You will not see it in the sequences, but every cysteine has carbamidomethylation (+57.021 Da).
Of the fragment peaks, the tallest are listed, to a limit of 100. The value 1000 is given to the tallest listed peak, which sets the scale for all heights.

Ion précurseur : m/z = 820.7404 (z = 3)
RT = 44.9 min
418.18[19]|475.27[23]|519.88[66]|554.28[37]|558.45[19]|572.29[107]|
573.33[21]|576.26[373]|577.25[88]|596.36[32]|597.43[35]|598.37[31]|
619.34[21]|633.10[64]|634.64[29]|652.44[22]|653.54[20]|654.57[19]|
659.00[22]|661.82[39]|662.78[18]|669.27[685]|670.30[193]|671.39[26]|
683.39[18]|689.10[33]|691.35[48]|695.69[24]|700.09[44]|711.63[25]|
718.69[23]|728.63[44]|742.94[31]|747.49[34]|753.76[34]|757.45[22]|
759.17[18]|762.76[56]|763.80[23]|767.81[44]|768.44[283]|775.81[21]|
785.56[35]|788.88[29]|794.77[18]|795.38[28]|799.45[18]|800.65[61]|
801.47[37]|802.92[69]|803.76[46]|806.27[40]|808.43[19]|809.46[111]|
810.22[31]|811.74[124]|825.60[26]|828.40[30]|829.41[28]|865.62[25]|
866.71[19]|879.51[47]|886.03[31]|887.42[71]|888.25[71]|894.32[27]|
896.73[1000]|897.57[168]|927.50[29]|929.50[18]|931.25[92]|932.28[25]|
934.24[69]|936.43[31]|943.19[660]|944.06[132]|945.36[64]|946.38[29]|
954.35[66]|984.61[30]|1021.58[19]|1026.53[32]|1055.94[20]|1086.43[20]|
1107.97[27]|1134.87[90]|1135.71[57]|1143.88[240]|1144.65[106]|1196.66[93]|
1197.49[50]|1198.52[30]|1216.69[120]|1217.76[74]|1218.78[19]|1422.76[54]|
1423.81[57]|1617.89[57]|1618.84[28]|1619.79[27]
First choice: YAYRN[Deamidated]GVGRPEGIVVHDTANDR
Match confidence: firm, 98%
Alternative assignments: n/a
Modifications: deamidation on N5
Calculated mass: 2459.1942 Da
Intensity explained: 52%
Measured neutral mass: 2459.199 Da
Ions assigned: 475.27 (y4), 554.28 (b4), 576.26 (y5), 577.25 (y5 M+1), 669.27 (b5), 670.30 (b5 M+1), 691.35 (y6), 809.46 (y15-H2O(2+)), 828.40 (y7), 896.73 (y17(2+)), 927.50 (y8), 943.19 (b17(2+)), 1026.53 (y9), 1134.87 (b21-H2O(2+) or b21-NH3(2+)), 1143.88 (b21(2+)), 1196.66 (y11), 1197.49 (y11 M+1), 1422.76 (y13), 1423.81 (y13 M+1)

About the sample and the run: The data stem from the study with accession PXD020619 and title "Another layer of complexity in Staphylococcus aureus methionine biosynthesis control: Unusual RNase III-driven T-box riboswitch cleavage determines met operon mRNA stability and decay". Taxonomy: Staphylococcus aureus subsp. aureus str. Newman. Experimental condition: strain: Newman; material: cells; medium: chemically defined medium without methionine; treatment: methionine addition after methionine deprivation; dose: 10 mM methionine; time: 60 min after methionine addition; method: Orbitrap Elite, label-free. Protease: trypsin. The fragmentation method was CID. Fragment tolerance: 0.5 m/z.